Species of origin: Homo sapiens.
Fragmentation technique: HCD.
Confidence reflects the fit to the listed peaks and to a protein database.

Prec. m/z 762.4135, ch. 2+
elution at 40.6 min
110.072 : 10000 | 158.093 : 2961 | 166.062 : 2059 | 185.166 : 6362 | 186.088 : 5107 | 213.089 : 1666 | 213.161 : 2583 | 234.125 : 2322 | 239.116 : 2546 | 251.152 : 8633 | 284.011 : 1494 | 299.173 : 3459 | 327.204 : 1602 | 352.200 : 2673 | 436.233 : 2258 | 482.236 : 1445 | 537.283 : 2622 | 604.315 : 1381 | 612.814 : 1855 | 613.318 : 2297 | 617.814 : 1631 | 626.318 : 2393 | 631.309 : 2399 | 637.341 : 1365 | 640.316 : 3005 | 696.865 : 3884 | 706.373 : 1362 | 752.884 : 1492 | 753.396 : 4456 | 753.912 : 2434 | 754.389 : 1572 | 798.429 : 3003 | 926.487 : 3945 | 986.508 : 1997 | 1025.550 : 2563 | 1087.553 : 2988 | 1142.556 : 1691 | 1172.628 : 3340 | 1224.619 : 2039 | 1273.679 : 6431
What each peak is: 110.072 = Imm-H; 251.152 = b2; 1273.679 = y12; 926.487 = y9; 696.865 = y13-H2O++; 1172.628 = y11; 798.429 = y8; 158.093 = y1-NH3; 352.200 = b3; 1025.550 = y10; 239.116 = internal-HT; 604.315 = b11++; 637.341 = y12++
Ranking: {"IHTFVQSGSHLAAR": "90%"}
Mods: none
Monoisotopic mass: 1522.8005 Da
Mass error: +7.9 ppm
Species: Homo sapiens
Order taken from the database: I1-H2, S7-L11, A12-R14